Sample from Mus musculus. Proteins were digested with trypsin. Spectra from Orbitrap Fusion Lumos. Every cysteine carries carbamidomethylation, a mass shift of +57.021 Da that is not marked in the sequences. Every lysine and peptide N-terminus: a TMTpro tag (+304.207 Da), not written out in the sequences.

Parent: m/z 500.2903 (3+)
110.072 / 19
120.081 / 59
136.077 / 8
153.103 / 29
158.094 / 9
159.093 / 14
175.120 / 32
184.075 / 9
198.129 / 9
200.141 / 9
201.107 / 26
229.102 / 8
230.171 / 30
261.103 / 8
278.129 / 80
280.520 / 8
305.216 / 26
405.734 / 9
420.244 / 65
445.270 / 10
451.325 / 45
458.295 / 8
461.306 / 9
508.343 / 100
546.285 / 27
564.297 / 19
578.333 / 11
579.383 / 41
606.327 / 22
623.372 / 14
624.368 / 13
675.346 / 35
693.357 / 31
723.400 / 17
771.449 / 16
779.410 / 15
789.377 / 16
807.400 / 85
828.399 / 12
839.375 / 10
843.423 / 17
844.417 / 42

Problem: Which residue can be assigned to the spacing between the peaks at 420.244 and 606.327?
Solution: Observed difference: 186.083. Matching residue: tryptophan (W). Residue mass: 186.079.

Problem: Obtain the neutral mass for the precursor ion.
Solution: 1497.849 Da, obtained as 3 × (m/z − 1.00728).

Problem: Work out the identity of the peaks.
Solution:
ion	m/z
y1 +K	451.325
y2 +G	508.343
y3 +A	579.383
b1 +D	420.244
b2 +W	606.327
b3 +S	693.357
b4 +N	807.400
b3-H2O	675.346
a2	578.333
a4	779.410
immonium W	159.093
intact tag	305.216

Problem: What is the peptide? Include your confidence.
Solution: DWSNLAGK (confidence 99%)

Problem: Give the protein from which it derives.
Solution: Podocalyxin-like protein 2 (Podxl2, Q8CAE9), residues 381 to 388.

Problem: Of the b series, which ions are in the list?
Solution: b1, b2, b3 and b4.

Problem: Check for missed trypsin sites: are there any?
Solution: None present.

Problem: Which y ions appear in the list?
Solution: y1, y2 and y3.